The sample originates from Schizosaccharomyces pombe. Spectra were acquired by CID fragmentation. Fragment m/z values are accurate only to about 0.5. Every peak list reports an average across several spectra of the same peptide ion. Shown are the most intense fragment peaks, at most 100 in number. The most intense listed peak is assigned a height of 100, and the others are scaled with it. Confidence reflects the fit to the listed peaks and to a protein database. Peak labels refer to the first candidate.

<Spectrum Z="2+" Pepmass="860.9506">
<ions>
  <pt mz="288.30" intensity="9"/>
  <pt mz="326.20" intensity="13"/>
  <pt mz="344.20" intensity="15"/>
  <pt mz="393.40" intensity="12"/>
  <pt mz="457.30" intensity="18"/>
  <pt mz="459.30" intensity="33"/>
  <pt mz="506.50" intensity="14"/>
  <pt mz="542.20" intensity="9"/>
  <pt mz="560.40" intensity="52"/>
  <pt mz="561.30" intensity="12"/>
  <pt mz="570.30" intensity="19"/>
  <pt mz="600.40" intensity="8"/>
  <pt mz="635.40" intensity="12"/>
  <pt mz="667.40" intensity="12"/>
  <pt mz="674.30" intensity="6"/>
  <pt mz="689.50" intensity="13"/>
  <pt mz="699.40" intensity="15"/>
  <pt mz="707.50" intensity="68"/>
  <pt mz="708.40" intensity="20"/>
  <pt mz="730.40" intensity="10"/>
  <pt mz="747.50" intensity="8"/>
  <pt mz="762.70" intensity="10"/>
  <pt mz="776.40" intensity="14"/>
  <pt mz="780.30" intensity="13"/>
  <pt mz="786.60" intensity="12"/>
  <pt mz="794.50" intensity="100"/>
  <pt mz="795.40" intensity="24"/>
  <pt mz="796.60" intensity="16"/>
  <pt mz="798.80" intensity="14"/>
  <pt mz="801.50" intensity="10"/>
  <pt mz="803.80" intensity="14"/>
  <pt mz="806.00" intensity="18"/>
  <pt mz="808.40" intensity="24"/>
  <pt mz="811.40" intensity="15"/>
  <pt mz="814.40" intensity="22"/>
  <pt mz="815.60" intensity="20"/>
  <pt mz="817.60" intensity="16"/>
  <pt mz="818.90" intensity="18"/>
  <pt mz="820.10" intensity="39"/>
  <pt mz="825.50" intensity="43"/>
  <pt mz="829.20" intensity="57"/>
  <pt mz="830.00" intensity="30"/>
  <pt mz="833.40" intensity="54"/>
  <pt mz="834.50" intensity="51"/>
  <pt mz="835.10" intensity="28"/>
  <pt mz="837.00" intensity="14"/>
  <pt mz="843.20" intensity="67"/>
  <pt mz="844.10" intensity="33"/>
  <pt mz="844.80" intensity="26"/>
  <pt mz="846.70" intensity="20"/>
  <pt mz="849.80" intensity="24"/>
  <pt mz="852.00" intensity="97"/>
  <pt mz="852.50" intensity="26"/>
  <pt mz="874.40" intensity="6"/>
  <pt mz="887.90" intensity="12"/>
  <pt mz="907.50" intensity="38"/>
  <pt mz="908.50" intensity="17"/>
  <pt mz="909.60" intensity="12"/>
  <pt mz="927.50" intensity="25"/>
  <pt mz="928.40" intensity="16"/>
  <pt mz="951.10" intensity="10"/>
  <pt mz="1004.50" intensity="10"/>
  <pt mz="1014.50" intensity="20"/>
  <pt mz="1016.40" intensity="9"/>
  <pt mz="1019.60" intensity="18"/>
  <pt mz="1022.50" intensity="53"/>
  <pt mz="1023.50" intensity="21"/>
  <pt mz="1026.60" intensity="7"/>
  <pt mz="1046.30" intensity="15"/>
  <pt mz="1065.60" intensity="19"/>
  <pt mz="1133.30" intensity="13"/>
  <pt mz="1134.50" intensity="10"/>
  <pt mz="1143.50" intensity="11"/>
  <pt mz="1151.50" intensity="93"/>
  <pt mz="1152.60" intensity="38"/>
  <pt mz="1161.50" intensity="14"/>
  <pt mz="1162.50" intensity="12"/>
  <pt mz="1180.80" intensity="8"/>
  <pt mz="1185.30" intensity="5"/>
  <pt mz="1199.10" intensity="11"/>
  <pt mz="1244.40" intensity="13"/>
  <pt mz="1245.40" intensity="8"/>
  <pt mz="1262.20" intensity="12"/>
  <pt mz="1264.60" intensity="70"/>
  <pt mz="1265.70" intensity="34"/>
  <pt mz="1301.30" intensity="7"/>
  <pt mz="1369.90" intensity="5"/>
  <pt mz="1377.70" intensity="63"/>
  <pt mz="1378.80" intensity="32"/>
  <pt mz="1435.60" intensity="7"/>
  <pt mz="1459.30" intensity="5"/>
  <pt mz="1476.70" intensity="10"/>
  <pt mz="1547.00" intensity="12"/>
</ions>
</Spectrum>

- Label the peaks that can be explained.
  - 288.30: y2
- 459.30: y4
- 560.40: y5
- 707.50: y6
- 794.50: y7
- 907.50: y8
- 1022.50: y9
- 1151.50: y10
- 1264.60: y11
- 1377.70: y12
- 1476.70: y13
- 344.20: b3
- 457.30: b4
- 570.30: b5
- 699.40: b6
- 814.40: b7
- 927.50: b8
- 1014.50: b9
- 1161.50: b10
- 776.40: y7-H2O
- 1004.50: y9-H2O
- 326.20: b3-H2O
- 1143.50: b10-H2O
- 542.20: a5 or y5-H2O
- 689.50: y12 2+ or y6-H2O
- 852.00: precursor-H2O 2+
- 561.30: y5 isotope
- 708.40: y6 isotope
- 795.40: y7 isotope
- 908.50: y8 isotope
- 928.40: b8 isotope
- 1023.50: y9 isotope
- 1152.60: y10 isotope
- 1162.50: b10 isotope
- 1265.70: y11 isotope
- 1378.80: y12 isotope

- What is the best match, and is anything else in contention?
  1. M(ox)PVLIEDLSFTGNLR [0.99]

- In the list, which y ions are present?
  y2, y4, y5, y6, y7, y8, y9, y10, y11, y12 and y13.

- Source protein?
  Uncharacterized protein PYUK71.03c (SPAPYUK71.03c, Q9UT00), residues 334 to 348.

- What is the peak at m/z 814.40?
  m/z 814.40 corresponds to b7, i.e. the first 7 residues (MPVLIED), charge 1+.

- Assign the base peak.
  The ion y7 accounts for m/z 794.50: the last 7 residues (SFTGNLR), charge 1+.